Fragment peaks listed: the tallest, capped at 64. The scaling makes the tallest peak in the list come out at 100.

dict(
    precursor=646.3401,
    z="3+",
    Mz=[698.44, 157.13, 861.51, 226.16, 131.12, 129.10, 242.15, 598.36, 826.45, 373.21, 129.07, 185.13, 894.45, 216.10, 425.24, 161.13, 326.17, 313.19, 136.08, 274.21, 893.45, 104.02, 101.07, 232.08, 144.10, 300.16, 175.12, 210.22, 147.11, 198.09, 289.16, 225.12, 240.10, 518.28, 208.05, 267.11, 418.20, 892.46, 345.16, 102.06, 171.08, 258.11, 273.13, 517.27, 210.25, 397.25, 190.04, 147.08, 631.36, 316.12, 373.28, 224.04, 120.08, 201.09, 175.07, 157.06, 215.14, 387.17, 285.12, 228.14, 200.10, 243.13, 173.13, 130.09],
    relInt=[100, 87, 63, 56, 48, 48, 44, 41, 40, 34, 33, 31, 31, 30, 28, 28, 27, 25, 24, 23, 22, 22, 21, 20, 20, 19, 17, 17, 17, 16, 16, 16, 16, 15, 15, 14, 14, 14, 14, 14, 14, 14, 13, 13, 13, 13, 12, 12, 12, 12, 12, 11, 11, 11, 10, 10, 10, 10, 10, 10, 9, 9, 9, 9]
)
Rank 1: none found
Measured neutral mass: 1935.998 Da

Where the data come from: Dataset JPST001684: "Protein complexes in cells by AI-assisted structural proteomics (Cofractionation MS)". The sample under study is from Bacillus subtilis subsp. subtilis str. 168. Conditions of this sample: strain: 168. Proteins were proteolysed with trypsin. The instrument in this experiment was Q Exactive.